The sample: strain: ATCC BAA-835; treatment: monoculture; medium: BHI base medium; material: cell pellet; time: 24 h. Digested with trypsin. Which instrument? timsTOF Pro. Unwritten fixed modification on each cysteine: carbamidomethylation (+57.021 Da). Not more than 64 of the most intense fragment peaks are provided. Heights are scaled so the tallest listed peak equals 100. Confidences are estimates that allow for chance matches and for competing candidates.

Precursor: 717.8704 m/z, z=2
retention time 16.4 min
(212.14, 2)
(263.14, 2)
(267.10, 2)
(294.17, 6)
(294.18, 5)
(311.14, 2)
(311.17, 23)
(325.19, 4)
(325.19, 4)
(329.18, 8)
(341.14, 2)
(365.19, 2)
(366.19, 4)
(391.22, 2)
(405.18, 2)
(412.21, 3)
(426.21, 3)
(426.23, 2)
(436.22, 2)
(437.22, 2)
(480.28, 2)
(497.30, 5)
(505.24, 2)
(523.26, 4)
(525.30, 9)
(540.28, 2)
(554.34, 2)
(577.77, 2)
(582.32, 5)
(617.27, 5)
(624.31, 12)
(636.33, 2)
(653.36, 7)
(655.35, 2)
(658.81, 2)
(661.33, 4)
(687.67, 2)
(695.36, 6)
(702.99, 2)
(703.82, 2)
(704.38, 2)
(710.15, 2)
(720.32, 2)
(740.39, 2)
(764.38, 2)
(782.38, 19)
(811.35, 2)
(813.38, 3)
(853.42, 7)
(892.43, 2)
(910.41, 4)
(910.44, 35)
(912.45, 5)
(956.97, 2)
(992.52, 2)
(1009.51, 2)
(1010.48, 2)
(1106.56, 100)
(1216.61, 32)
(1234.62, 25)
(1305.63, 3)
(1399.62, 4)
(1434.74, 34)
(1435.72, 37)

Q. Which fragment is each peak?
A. {"y2+ +FK": 294.18, "y5+ +GCI": 624.31, "y6+ +A": 695.36, "y7+ +S": 782.38, "y8+ +A": 853.42, "y9+ +G": 910.44, "y10+ +V": 1009.51, "y11+ +P": 1106.56, "y12+ +Q": 1234.62, "y13++ +S": 661.33, "b3+ +LSQ": 329.18, "b4+ +P": 426.23, "b5+ +V": 525.30, "b6+ +G": 582.32, "b7+ +A": 653.36, "b8+ +S": 740.39, "y7-H2O+": 764.38, "y9-H2O+": 892.43, "y12-H2O+": 1216.61, "b3-H2O+": 311.17, "b7-NH3+": 636.33, "a5+": 497.30, "p+": 1434.74, "int QPV": 325.19}

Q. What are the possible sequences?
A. LSQPVGASAGCIFK
Certainty: confident, 99%
Other candidates: n/a

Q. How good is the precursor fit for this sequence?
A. Referenced to the computed m/z of 717.8741, the error is -5.2 ppm.

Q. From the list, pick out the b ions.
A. b3, b4, b5, b6, b7 and b8.

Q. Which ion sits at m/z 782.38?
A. m/z 782.38, ion y7+, the last 7 residues (SAGCIFK), charge 1+.